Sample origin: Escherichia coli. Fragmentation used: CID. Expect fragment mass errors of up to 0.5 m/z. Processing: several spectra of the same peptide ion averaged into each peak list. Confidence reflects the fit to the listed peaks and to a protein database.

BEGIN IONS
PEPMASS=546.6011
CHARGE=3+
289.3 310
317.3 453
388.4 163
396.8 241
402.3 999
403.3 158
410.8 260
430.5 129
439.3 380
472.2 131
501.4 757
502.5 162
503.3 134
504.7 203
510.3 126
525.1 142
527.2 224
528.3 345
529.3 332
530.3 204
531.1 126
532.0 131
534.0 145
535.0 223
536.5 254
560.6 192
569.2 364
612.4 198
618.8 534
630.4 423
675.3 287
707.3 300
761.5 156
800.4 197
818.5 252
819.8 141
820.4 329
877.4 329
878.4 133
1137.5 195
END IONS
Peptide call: E(pyro)MAHQQIGMEVLNR
ID confidence: very strong
Calculated mass: 1636.7814 Da; Explained intensity: 64%; Cleavages seen: 7 of 13; Source protein: Translation initiation factor IF-3 (infC, P0A707); Organism: Escherichia coli
Explained peaks:
y2	289.3
y3	402.3
y4	501.4
y5	630.4
y6	761.5
y7	818.5
b6	707.3
b7	820.4
b7(2+)	410.8
b8	877.4
b8(2+)	439.3
b9(2+)	504.7
b10	1137.5
b10(2+)	569.2
b11(2+)	618.8
b12(2+)	675.3
y5-H2O	612.4
y7-H2O	800.4
y3 isotope	403.3
y4 isotope	502.5
b8 isotope	878.4